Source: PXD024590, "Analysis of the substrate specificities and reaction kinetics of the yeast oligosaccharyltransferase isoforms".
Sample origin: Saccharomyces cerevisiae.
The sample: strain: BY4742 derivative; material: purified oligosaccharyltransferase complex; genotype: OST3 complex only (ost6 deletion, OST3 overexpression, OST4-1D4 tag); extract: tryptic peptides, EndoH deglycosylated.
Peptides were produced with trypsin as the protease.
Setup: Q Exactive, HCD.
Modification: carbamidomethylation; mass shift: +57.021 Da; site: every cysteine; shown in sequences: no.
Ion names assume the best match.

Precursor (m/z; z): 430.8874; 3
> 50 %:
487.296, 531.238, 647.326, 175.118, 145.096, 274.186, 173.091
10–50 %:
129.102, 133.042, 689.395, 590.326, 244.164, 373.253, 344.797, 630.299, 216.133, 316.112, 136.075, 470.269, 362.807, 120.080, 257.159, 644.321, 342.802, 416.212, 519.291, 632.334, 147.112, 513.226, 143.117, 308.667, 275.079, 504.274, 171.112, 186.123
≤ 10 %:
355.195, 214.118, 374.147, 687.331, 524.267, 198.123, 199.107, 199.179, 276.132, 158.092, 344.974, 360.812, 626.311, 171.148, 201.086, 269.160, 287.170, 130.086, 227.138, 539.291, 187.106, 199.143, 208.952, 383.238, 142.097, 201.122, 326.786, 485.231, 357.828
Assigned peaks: y4 (487.296), b5 (531.238), y5 (647.326), y1 (175.118), y2 (274.186), int AE-CO (173.091), imm C(cam) (133.042), y3 (373.253), y5-NH3 (630.299), b2 (216.133), int AED (316.112), y4-NH3 (470.269), y2-NH3 (257.159), b6 (644.321), b4 (416.212), b5-H2O (513.226), int CN (275.079), int NV-CO (186.123), int NV (214.118), int CNV (374.147), b2-H2O (198.123), b2-NH3 (199.107), y1-NH3 (158.092), b6-H2O (626.311), int VV-CO (171.148), int AE (201.086), b3-H2O (269.160), b3 (287.170), int VV (199.143)
Candidate: SKAEDICNVVR
Estimated confidence: 99%
Mods: only the fixed ones
Chemical formula: C52H91N17O19S
Calculated monoisotopic mass: 1289.6398 Da
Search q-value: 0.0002
Protein match: RNA-binding protein NAB6 (NAB6, Q03735)
Neutral mass: 1289.640 Da
Order not fixed by the main ion series: S1-K2